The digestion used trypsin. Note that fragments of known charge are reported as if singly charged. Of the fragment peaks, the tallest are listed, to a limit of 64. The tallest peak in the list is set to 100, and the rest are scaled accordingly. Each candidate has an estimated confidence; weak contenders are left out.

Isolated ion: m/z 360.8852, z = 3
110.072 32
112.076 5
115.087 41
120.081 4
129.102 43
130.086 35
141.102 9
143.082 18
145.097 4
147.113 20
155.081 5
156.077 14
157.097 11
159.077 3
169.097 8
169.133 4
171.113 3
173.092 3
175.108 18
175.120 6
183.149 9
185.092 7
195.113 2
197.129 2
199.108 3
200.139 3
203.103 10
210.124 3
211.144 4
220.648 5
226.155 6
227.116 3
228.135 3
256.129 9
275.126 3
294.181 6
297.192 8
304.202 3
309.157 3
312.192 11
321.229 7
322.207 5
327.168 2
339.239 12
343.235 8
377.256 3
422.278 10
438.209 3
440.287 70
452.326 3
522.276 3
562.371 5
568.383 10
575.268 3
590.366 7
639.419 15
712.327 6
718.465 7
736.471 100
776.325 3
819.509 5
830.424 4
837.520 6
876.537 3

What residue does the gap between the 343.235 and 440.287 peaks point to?
Spacing 97.052 -> proline (P), residue mass 97.053.

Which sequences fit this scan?
AATTPAKPPVK (confidence 99%)

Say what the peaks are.
y1: 147.11
y3: 343.24
y4: 440.29
y4^2+: 220.65
y5: 568.38
y6: 639.42
y7: 736.47
y8: 837.52
b2: 143.08
y1-H2O: 129.10
y1-NH3: 130.09
y4-H2O: 422.28
y8-H2O: 819.51
b4-H2O: 327.17
a2: 115.09
PA-CO internal: 141.10
AT-CO internal: 145.10
AT-H2O internal: 155.08
PA internal: 169.10
PV-CO internal: 169.13
TP-CO internal: 171.11
AT internal: 173.09
TT-CO internal: 175.11
TT-H2O internal: 185.09
PP internal: 195.11
PV internal: 197.13
TP internal: 199.11
AK internal: 200.14
TT internal: 203.10
KP internal: 226.16
PPV internal: 294.18
PAK internal: 297.19
PAKPPV internal: 590.37

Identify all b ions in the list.
b2.

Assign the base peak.
m/z 736.471 is assigned as y7, that is, the last 7 residues (PAKPPVK), charge 1+.

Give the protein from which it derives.
SFRICE_012360 (SFRICE_012360, A0A2H1V2R7, Spodoptera frugiperda), residues 321 to 331 (other genes whose proteins hold it: 1).